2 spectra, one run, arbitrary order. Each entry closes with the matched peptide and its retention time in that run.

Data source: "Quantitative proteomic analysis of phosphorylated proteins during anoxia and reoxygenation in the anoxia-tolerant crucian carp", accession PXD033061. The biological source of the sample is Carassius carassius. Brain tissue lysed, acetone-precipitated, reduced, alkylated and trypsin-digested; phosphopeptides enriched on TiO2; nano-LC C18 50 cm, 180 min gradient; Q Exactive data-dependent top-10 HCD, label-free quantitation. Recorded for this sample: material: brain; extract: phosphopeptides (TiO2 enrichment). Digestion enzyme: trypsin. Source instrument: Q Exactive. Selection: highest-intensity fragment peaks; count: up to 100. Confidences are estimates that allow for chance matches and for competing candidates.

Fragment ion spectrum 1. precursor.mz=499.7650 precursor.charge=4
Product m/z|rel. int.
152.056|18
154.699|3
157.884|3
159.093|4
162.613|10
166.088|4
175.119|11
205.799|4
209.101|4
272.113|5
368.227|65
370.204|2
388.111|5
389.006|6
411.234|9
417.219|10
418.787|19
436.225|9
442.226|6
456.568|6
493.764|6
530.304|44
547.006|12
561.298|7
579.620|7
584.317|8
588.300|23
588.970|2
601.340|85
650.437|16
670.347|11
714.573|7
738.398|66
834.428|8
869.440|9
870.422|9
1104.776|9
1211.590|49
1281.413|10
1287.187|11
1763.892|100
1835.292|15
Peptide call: SKQEALKNDLMHALNQR
P(correct): 0.99
Fragment assignments: {"y15-NH3": 1763.892, "y5": 601.340, "y6": 738.398, "y10": 1211.590, "y4": 530.304, "y11++": 670.347, "y1": 175.119, "y3": 417.219, "y7": 869.440, "y5-NH3": 584.317, "int. QEAL": 442.226, "int. HA": 209.101}
tR = 60.2 min

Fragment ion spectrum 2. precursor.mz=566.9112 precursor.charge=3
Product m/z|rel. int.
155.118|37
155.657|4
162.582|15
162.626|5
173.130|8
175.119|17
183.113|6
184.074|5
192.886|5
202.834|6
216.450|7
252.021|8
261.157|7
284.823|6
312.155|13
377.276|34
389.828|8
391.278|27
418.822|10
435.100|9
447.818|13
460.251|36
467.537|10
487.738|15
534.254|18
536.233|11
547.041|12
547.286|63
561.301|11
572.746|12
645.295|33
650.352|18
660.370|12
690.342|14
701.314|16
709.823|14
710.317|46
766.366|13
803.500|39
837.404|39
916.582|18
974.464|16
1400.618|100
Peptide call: S(+79.97)IEWEHFEEREK
P(correct): 0.99
Fragment assignments: {"y10-H2O": 1400.618, "y6": 837.404, "y9++": 645.295, "precursor-H3PO4+++": 534.254, "y7": 974.464, "y10-NH3++": 701.314, "y7++": 487.738, "y10++": 709.823, "y5": 690.342, "b3-H3PO4": 312.155, "y11++": 766.366, "y4": 561.301, "b2-H3PO4": 183.113}
tR = 65.3 min